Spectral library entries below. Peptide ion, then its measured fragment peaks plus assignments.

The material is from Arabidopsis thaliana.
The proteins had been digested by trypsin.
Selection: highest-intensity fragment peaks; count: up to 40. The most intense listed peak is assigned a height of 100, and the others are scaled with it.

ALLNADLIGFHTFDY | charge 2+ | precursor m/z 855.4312
MZ 157.133 | intensity 68 | assignment a(2)+
MZ 185.128 | intensity 72 | assignment b(2)+
MZ 186.087 | intensity 21 | assignment int(NA)
MZ 228.134 | intensity 30 | assignment int(LN)
MZ 239.113 | intensity 19 | assignment int(HT)
MZ 298.212 | intensity 23 | assignment b(3)+
MZ 299.170 | intensity 18 | assignment int(LNA)
MZ 301.113 | intensity 15 | assignment int(NAD)
MZ 324.145 | intensity 13
MZ 342.156 | intensity 23 | assignment int(GFH)
MZ 367.233 | intensity 15
MZ 397.169 | intensity 16
MZ 412.253 | intensity 13 | assignment b(4)+
MZ 414.199 | intensity 28 | assignment int(LNAD)
MZ 443.202 | intensity 24 | assignment int(GFHT)
MZ 483.293 | intensity 13 | assignment b(5)+
MZ 501.208 | intensity 15 | assignment int(HTFD)
MZ 527.280 | intensity 14
MZ 572.258 | intensity 11
MZ 581.292 | intensity 23 | assignment b(6)-NH3+
MZ 598.314 | intensity 18 | assignment b(6)+
MZ 664.269 | intensity 21 | assignment y(5)-H2O+
MZ 682.280 | intensity 61 | assignment y(5)+
MZ 694.375 | intensity 12 | assignment b(7)-NH3+
MZ 705.297 | intensity 32
MZ 818.378 | intensity 15
MZ 829.348 | intensity 17 | assignment y(6)+
MZ 868.352 | intensity 21 | assignment y(7)-H2O+
MZ 886.369 | intensity 100 | assignment y(7)+
MZ 931.465 | intensity 13
MZ 999.454 | intensity 60 | assignment y(8)+
MZ 1046.490 | intensity 14
MZ 1112.538 | intensity 38 | assignment y(9)+
MZ 1117.533 | intensity 14
MZ 1227.564 | intensity 66 | assignment y(10)+
MZ 1231.573 | intensity 13
MZ 1298.601 | intensity 55 | assignment y(11)+
MZ 1394.634 | intensity 19 | assignment y(12)-H2O+
MZ 1412.644 | intensity 80 | assignment y(12)+
MZ 1525.726 | intensity 35 | assignment y(13)+
Match probability: 99%

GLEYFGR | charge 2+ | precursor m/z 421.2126
MZ 140.070 | intensity 3
MZ 141.101 | intensity 2
MZ 143.117 | intensity 67 | assignment a(2)+
MZ 157.132 | intensity 10
MZ 158.090 | intensity 11 | assignment y(1)-NH3+
MZ 171.112 | intensity 21 | assignment b(2)+
MZ 173.091 | intensity 2
MZ 175.118 | intensity 17 | assignment y(1)+
MZ 185.127 | intensity 4
MZ 187.144 | intensity 2
MZ 198.087 | intensity 2
MZ 203.101 | intensity 4
MZ 215.115 | intensity 9 | assignment y(2)-NH3+
MZ 221.090 | intensity 3
MZ 232.139 | intensity 21 | assignment y(2)+
MZ 244.164 | intensity 4
MZ 247.106 | intensity 9
MZ 261.015 | intensity 2
MZ 265.116 | intensity 8 | assignment int(EY-CO)
MZ 276.160 | intensity 4
MZ 283.143 | intensity 5
MZ 284.581 | intensity 2
MZ 293.111 | intensity 4 | assignment int(EY)
MZ 300.152 | intensity 2 | assignment b(3)+
MZ 301.536 | intensity 2
MZ 312.175 | intensity 4
MZ 326.851 | intensity 2
MZ 362.179 | intensity 14 | assignment y(3)-NH3+
MZ 379.207 | intensity 31 | assignment y(3)+
MZ 385.252 | intensity 4
MZ 423.231 | intensity 5
MZ 487.296 | intensity 4
MZ 542.269 | intensity 77 | assignment y(4)+
MZ 609.313 | intensity 20
MZ 612.350 | intensity 4
MZ 653.300 | intensity 26 | assignment y(5)-H2O+
MZ 656.377 | intensity 3
MZ 657.400 | intensity 9
MZ 671.311 | intensity 100 | assignment y(5)+
MZ 728.436 | intensity 4
Match probability: 99%

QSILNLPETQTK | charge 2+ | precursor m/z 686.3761
MZ 171.077 | intensity 5
MZ 188.103 | intensity 5 | assignment a(2)+
MZ 198.087 | intensity 14 | assignment b(2)-H2O+
MZ 211.108 | intensity 4
MZ 216.099 | intensity 11 | assignment b(2)+
MZ 227.102 | intensity 4 | assignment int(PE)
MZ 228.134 | intensity 17 | assignment int(LN)
MZ 230.126 | intensity 5
MZ 244.164 | intensity 5
MZ 248.160 | intensity 7 | assignment y(2)+
MZ 293.160 | intensity 4
MZ 294.143 | intensity 5
MZ 311.170 | intensity 19 | assignment b(3)-H2O+
MZ 312.147 | intensity 4
MZ 329.181 | intensity 14 | assignment b(3)+
MZ 341.217 | intensity 6 | assignment int(ILN)
MZ 376.219 | intensity 4 | assignment y(3)+
MZ 397.243 | intensity 6
MZ 424.255 | intensity 5 | assignment b(4)-H2O+
MZ 425.240 | intensity 7 | assignment b(4)-NH3+
MZ 456.207 | intensity 6 | assignment int(PETQ)
MZ 477.265 | intensity 16 | assignment y(4)+
MZ 538.298 | intensity 10 | assignment b(5)-H2O+
MZ 557.252 | intensity 5 | assignment int(PETQT)
MZ 606.303 | intensity 4 | assignment y(5)+
MZ 629.335 | intensity 12
MZ 651.381 | intensity 9 | assignment b(6)-H2O+
MZ 652.368 | intensity 14 | assignment b(6)-NH3+
MZ 668.360 | intensity 6
MZ 677.370 | intensity 30 | assignment precursor-H2O++
MZ 703.359 | intensity 100 | assignment y(6)+
MZ 816.443 | intensity 26 | assignment y(7)+
MZ 913.460 | intensity 7 | assignment y(8)-NH3+
MZ 930.485 | intensity 39 | assignment y(8)+
MZ 1026.547 | intensity 5 | assignment y(9)-NH3+
MZ 1043.569 | intensity 35 | assignment y(9)+
MZ 1142.656 | intensity 9
MZ 1156.656 | intensity 13 | assignment y(10)+
MZ 1160.608 | intensity 9
MZ 1243.689 | intensity 5 | assignment y(11)+
Match probability: 99%

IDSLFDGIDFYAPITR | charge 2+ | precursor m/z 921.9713
MZ 147.112 | intensity 8
MZ 173.129 | intensity 15
MZ 175.119 | intensity 8 | assignment y(1)+
MZ 199.180 | intensity 6
MZ 201.124 | intensity 16 | assignment a(2)+
MZ 206.262 | intensity 5
MZ 229.118 | intensity 18 | assignment b(2)+
MZ 234.145 | intensity 5
MZ 261.355 | intensity 6
MZ 286.140 | intensity 7 | assignment int(DGI)
MZ 288.154 | intensity 5 | assignment a(3)+
MZ 298.140 | intensity 45 | assignment b(3)-H2O+
MZ 316.151 | intensity 46 | assignment b(3)+
MZ 376.188 | intensity 7 | assignment int(LFD)
MZ 383.230 | intensity 11 | assignment int(APIT)
MZ 397.208 | intensity 15
MZ 401.240 | intensity 14 | assignment a(4)+
MZ 411.224 | intensity 15 | assignment b(4)-H2O+
MZ 429.236 | intensity 11 | assignment b(4)+
MZ 445.212 | intensity 8
MZ 447.632 | intensity 6
MZ 463.220 | intensity 16 | assignment int(DSLF)
MZ 486.304 | intensity 45 | assignment y(4)+
MZ 557.339 | intensity 24 | assignment y(5)+
MZ 647.468 | intensity 7
MZ 720.403 | intensity 28 | assignment y(6)+
MZ 722.388 | intensity 8
MZ 774.099 | intensity 8
MZ 857.481 | intensity 9
MZ 867.474 | intensity 45 | assignment y(7)+
MZ 867.925 | intensity 9
MZ 982.496 | intensity 96 | assignment y(8)+
MZ 1065.165 | intensity 8
MZ 1095.583 | intensity 10 | assignment y(9)+
MZ 1123.118 | intensity 9
MZ 1152.613 | intensity 72 | assignment y(10)+
MZ 1267.630 | intensity 100 | assignment y(11)+
MZ 1280.711 | intensity 11
MZ 1414.682 | intensity 81 | assignment y(12)+
MZ 1450.115 | intensity 8
Match probability: 99%

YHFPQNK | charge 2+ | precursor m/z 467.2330
MZ 141.442 | intensity 3
MZ 147.112 | intensity 8 | assignment y(1)+
MZ 153.430 | intensity 3
MZ 166.061 | intensity 19
MZ 175.119 | intensity 5
MZ 176.058 | intensity 3
MZ 212.911 | intensity 4
MZ 213.347 | intensity 4
MZ 226.119 | intensity 15 | assignment int(PQ)
MZ 228.113 | intensity 9
MZ 235.106 | intensity 4
MZ 244.129 | intensity 6 | assignment y(2)-NH3+
MZ 257.139 | intensity 11 | assignment int(HF-CO)
MZ 261.156 | intensity 19 | assignment y(2)+
MZ 273.136 | intensity 25 | assignment a(2)+
MZ 284.104 | intensity 29
MZ 285.135 | intensity 13 | assignment int(HF)
MZ 301.129 | intensity 100 | assignment b(2)+
MZ 340.166 | intensity 6
MZ 372.187 | intensity 8 | assignment y(3)-NH3+
MZ 373.183 | intensity 4
MZ 385.701 | intensity 56 | assignment y(6)++
MZ 389.213 | intensity 6 | assignment y(3)+
MZ 448.199 | intensity 45 | assignment b(3)+
MZ 459.225 | intensity 5
MZ 486.268 | intensity 51 | assignment y(4)+
MZ 498.266 | intensity 8
MZ 523.582 | intensity 5
MZ 615.320 | intensity 10
MZ 633.335 | intensity 72 | assignment y(5)+
MZ 659.715 | intensity 5
MZ 696.613 | intensity 6
MZ 702.352 | intensity 8
Match probability: 99%